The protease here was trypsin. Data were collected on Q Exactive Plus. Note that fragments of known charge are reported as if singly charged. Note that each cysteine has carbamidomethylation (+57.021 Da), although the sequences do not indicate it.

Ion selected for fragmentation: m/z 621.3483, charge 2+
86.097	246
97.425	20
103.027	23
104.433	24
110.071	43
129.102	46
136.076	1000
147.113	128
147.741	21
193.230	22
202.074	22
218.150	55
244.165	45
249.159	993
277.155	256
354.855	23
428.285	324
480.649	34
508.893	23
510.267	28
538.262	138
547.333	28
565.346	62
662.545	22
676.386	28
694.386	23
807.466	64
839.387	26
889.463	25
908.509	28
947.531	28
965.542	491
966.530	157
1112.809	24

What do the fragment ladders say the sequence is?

The precursor has m/z 621.3483 and charge 2+, which gives a neutral mass of 1240.682 Da.

The y ions, taken from the C-terminus, build up from water plus a proton (19.018):
y1 147.113: +128.095 = K
y2 218.150: +71.037 = A
y4 428.285: +210.135 = a gap that may be L/I + P (this step gives no order)
y5 565.346: +137.061 = H
y6 694.386: +129.040 = E
y7 807.466: +113.080 = L/I
y8 908.509: +101.043 = T
y9 965.542: +57.033 = G
From the final y ion to the full peptide (MH+): 276.15 = a gap that may be L/I + Y (this step gives no order)

Result: (276.15 Da)GTLEH(210.135 Da)AK, incomplete where a mass is shown. Each L may be isoleucine.

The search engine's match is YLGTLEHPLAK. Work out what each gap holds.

276.15: YL, 276.147 by calculation
210.135: PL, 210.137 by calculation
Calculated mass 1240.682 Da; observed 1240.682 Da.

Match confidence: confident, 99%
Peaks accounted for: y(1) +K 147.113; y(2) +A 218.150; y(4) +PL 428.285; y(5) +H 565.346; y(6) +E 694.386; y(7) +L 807.466; y(8) +T 908.509; y(9) +G 965.542; b(2) +YL 277.155; y(1)-H2O 129.102; y(6)-H2O 676.386; y(9)-H2O 947.531; a(2) 249.159; immonium L/I 86.097; immonium H 110.071; immonium Y 136.076